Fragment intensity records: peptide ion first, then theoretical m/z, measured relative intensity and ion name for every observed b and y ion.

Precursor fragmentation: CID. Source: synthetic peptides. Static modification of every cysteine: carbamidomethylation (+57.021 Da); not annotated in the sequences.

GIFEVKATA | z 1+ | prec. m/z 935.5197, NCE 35
[745.42,100] (b7),
[846.47,83] (b8),
[546.29,31] (b5),
[447.22,12] (b4),
[390.23,11] (y4),
[674.39,8] (b6),
[489.30,7] (y5),
[765.41,5] (y7),
[618.35,2] (y6),
[318.18,2] (b3),
[878.50,1] (y8),
[262.14,1] (y3)

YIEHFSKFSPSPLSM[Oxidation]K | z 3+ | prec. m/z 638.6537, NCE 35
[819.40,100] (y14++),
[775.40,96] (y7),
[570.28,90] (b9++),
[754.88,54] (y13++),
[388.20,51] (y7++),
[591.32,48] (y5),
[686.35,36] (y12++),
[810.91,32] (b14++),
[862.43,27] (y8),
[526.76,27] (b8++),
[777.36,23] (b6),
[662.32,23] (b11++),
[612.82,18] (y11++),
[905.45,18] (b7),
[1139.55,17] (b9),
[690.32,15] (b5),
[277.15,14] (b2),
[618.81,13] (b10++),
[678.35,13] (y6),
[884.42,12] (b15++),
[543.26,12] (b4),
[431.72,11] (y8++),
[1009.50,10] (y9),
[875.95,9] (y15++),
[767.39,7] (b13++),
[453.23,7] (b7++),
[1052.52,6] (b8),
[381.18,6] (y3),
[296.16,5] (y5++),
[406.20,5] (b3),
[494.26,4] (y4),
[569.30,3] (y10++),
[1224.63,2] (y11),
[505.25,2] (y9++),
[294.15,2] (y2),
[339.68,1] (y6++),
[272.13,1] (b4++),
[710.85,1] (b12++),
[1323.64,1] (b11),
[1137.60,1] (y10),
[1371.70,1] (y12),
[1620.81,1] (b14),
[1236.60,1] (b10)

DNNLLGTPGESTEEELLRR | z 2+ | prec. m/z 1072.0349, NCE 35
[1014.52,100] (y18++),
[708.36,7] (y12++),
[815.47,6] (y6),
[1132.60,6] (y9),
[900.48,5] (y16++),
[1045.56,4] (y8),
[557.39,4] (y4),
[1415.71,4] (y12),
[787.39,4] (y14++),
[957.50,4] (y17++),
[1968.95,3] (b18),
[686.43,3] (y5),
[457.20,3] (b4),
[758.88,2] (y13++),
[843.94,2] (y15++),
[1261.64,1] (y10),
[984.98,1] (b18++),
[659.83,1] (y11++),
[1573.78,1] (y14),
[566.80,1] (y9++),
[825.41,1] (b8),
[344.12,1] (b3),
[627.31,1] (b6),
[1457.64,1] (b14),
[631.32,1] (y10++),
[570.29,1] (b5),
[1318.66,1] (y11),
[882.43,1] (b9),
[728.36,1] (b7),
[944.52,1] (y7),
[1516.76,1] (y13),
[1011.47,1] (b10),
[1328.60,1] (b13),
[1586.68,1] (b15),
[444.30,1] (y3),
[1098.51,1] (b11),
[1199.55,1] (b12),
[1686.87,1] (y15),
[1812.85,1] (b17)

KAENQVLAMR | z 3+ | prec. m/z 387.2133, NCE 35
[490.28,100] (y4),
[335.68,76] (b6++),
[377.20,53] (y3),
[571.28,44] (b5),
[245.64,20] (y4++),
[516.27,19] (y9++),
[175.12,18] (y1),
[286.15,17] (b5++),
[670.35,17] (b6),
[359.21,12] (y6++),
[306.16,10] (y2),
[589.35,8] (y5),
[392.22,7] (b7++),
[329.18,7] (b3),
[493.26,6] (b9++),
[295.18,6] (y5++),
[443.22,6] (b4),
[200.14,3] (b2),
[222.12,2] (b4++),
[717.41,1] (y6),
[165.09,1] (b3++),
[189.10,1] (y3++),
[783.44,1] (b7),
[854.47,1] (b8)

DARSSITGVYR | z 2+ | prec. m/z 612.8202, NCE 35
[555.31,100] (y10++),
[882.47,6] (y8),
[595.32,6] (y5),
[887.46,4] (b9),
[519.79,3] (y9++),
[1050.52,3] (b10),
[795.44,3] (y7),
[494.27,2] (y4),
[708.40,2] (y6),
[788.39,1] (b8),
[343.17,1] (b3),
[338.18,1] (y2),
[731.37,1] (b7),
[630.32,1] (b6),
[175.12,1] (y1),
[430.20,1] (b4),
[517.24,1] (b5),
[444.23,1] (b9++),
[437.25,1] (y3),
[525.76,1] (b10++),
[187.07,1] (b2),
[298.16,1] (y5++),
[394.70,1] (b8++),
[366.19,1] (b7++),
[1038.57,1] (y9),
[398.22,1] (y7++),
[259.12,1] (b5++),
[1109.61,1] (y10)

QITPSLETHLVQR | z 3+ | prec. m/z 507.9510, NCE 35
[640.85,100] (y11++),
[590.33,92] (y10++),
[326.70,37] (y5++),
[377.22,36] (y6++),
[441.74,17] (y7++),
[753.44,17] (y6),
[515.33,15] (y4),
[541.80,14] (y9++),
[402.25,14] (y3),
[498.29,10] (y8++),
[652.39,5] (y5),
[242.15,4] (b2),
[303.18,4] (y2),
[697.39,2] (y12++),
[175.12,2] (y1),
[343.20,2] (b3),
[882.48,1] (y7),
[674.37,1] (b12++),
[769.41,1] (b7),
[610.34,1] (b11++),
[560.80,1] (b10++),
[258.17,1] (y4++),
[1082.60,1] (y9),
[870.46,1] (b8),
[440.25,1] (b4),
[995.56,1] (y8),
[504.26,1] (b9++),
[152.09,1] (y2++),
[527.28,1] (b5),
[1179.65,1] (y10)

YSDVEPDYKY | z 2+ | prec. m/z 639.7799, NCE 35
[685.32,100] (y5),
[594.24,58] (b5),
[814.36,53] (y6),
[1028.46,34] (y8),
[473.24,25] (y3),
[969.38,22] (b8),
[366.13,22] (b3),
[465.20,20] (b4),
[1097.48,19] (b9),
[913.43,16] (y7),
[806.32,15] (b7),
[251.10,13] (b2),
[310.18,12] (y2),
[549.24,10] (b9++),
[1115.49,8] (y9),
[558.25,3] (y9++),
[457.22,2] (y7++),
[343.16,2] (y5++),
[182.08,2] (y1),
[588.27,2] (y4),
[514.73,1] (y8++),
[691.29,1] (b6)

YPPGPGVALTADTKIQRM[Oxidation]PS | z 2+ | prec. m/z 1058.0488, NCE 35
[976.52,100] (y19++),
[976.52,100] (y8),
[927.99,64] (y18++),
[1139.57,36] (b12),
[957.00,26] (b18++),
[1854.97,21] (y18),
[1005.53,14] (b19++),
[1447.76,12] (y13),
[879.46,12] (y17++),
[741.40,11] (b15++),
[1263.64,10] (y11),
[850.95,10] (y16++),
[668.34,8] (b7),
[852.46,8] (b9),
[1757.92,8] (y17),
[883.48,8] (b17++),
[1376.72,7] (y12),
[1162.59,6] (y10),
[1368.72,6] (b14),
[1024.55,5] (b11),
[747.38,5] (y6),
[953.51,5] (b10),
[875.48,5] (y7),
[1091.55,5] (y9),
[739.38,5] (b8),
[634.30,4] (y5),
[1481.80,4] (b15),
[1609.86,3] (b16),
[506.24,2] (y4),
[1700.90,2] (y16),
[802.43,2] (y15++),
[1240.62,2] (b13),
[415.20,1] (b4),
[805.43,1] (b16++),
[724.38,1] (y13++),
[1546.83,1] (y14),
[569.27,1] (b6),
[1603.85,1] (y15),
[1765.96,1] (b17),
[358.18,1] (b3),
[350.14,1] (y3),
[773.92,1] (y14++),
[512.25,1] (b5),
[1912.99,1] (b18),
[632.32,1] (y11++)

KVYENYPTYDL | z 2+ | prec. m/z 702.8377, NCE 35
[608.29,100] (y5),
[637.29,98] (b10++),
[797.38,88] (b6),
[1158.55,42] (b9),
[247.13,30] (y2),
[771.36,24] (y6),
[634.32,23] (b5),
[995.48,20] (b8),
[520.28,13] (b4),
[410.19,10] (y3),
[498.25,8] (b8++),
[885.40,8] (y7),
[1014.44,8] (y8),
[391.23,8] (b3),
[1273.57,7] (b10),
[579.78,6] (b9++),
[894.44,5] (b7),
[228.17,4] (b2),
[511.24,3] (y4),
[399.20,3] (b6++),
[1276.57,3] (y10),
[1177.50,2] (y9)

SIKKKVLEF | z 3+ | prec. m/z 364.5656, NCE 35
[463.81,100] (b8++),
[166.09,33] (y1),
[446.29,14] (y7++),
[399.28,10] (b7++),
[342.74,6] (b6++),
[201.12,4] (b2),
[502.83,1] (y8++),
[293.21,1] (b5++),
[408.21,1] (y3),
[295.13,1] (y2),
[585.41,1] (b5),
[382.24,1] (y6++),
[318.19,1] (y5++),
[684.48,1] (b6),
[329.22,1] (b3),
[229.16,1] (b4++),
[457.31,1] (b4),
[763.47,1] (y6),
[507.28,1] (y4),
[165.11,1] (b3++),
[635.38,1] (y5),
[797.56,1] (b7)

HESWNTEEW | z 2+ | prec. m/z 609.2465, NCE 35
[507.20,100] (b8++),
[1013.40,62] (b8),
[463.18,49] (y3),
[884.35,36] (b7),
[205.10,21] (y1),
[334.14,12] (y2),
[540.22,9] (b4),
[755.31,9] (b6),
[564.23,8] (y4),
[654.26,7] (b5),
[678.27,4] (y5),
[378.16,2] (b6++),
[354.14,2] (b3),
[864.35,2] (y6),
[442.68,2] (b7++),
[951.38,1] (y7),
[267.11,1] (b2),
[1080.43,1] (y8)

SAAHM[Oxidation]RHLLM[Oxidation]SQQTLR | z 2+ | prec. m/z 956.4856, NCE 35
[920.45,100] (b8),
[773.40,48] (y12++),
[877.45,24] (y14++),
[1180.57,23] (b10),
[1523.72,19] (b13),
[1395.66,19] (b12),
[1267.60,16] (b11),
[841.93,15] (y13++),
[1737.85,13] (b15),
[389.25,13] (y3),
[1682.86,11] (y13),
[553.31,9] (y9++),
[517.27,9] (b9++),
[517.31,9] (y4),
[807.37,7] (b7),
[670.31,7] (b6),
[762.36,6] (b13++),
[645.37,6] (y5),
[1242.66,5] (y10),
[1105.60,5] (y9),
[698.33,5] (b12++),
[869.43,4] (b15++),
[879.44,3] (y7),
[992.52,3] (y8),
[1753.89,2] (y14),
[1624.77,2] (b14),
[634.31,2] (b11++),
[514.21,1] (b5),
[367.17,1] (b4),
[1398.76,1] (y11),
[496.76,1] (y8++)

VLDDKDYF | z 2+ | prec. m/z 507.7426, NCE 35
[802.33,100] (y6),
[213.16,24] (b2),
[849.40,24] (b7),
[166.09,9] (y1),
[915.41,7] (y7),
[687.30,7] (y5),
[328.19,4] (b3),
[425.20,3] (b7++),
[458.21,3] (y7++),
[329.15,2] (y2),
[686.34,2] (b6),
[443.21,2] (b4),
[572.27,2] (y4),
[571.31,1] (b5),
[444.18,1] (y3),
[344.15,1] (y5++),
[286.16,1] (b5++)

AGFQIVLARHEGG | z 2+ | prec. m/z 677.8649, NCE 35
[611.84,100] (b11++),
[838.45,87] (y8),
[739.38,64] (y7),
[626.30,55] (y6),
[547.32,38] (b10++),
[555.26,38] (y5),
[951.54,34] (y9),
[956.57,31] (b9),
[640.35,21] (b12++),
[517.28,20] (b5),
[616.35,19] (b6),
[613.84,18] (y11++),
[276.13,15] (b3),
[404.19,14] (b4),
[1093.63,13] (b10),
[399.16,11] (y4),
[729.43,10] (b7),
[540.30,9] (y10++),
[800.47,8] (b8),
[642.35,5] (y12++),
[1079.60,3] (y10),
[478.79,2] (b9++),
[476.27,2] (y9++),
[262.10,1] (y3),
[370.20,1] (y7++),
[419.73,1] (y8++),
[1226.66,1] (y11)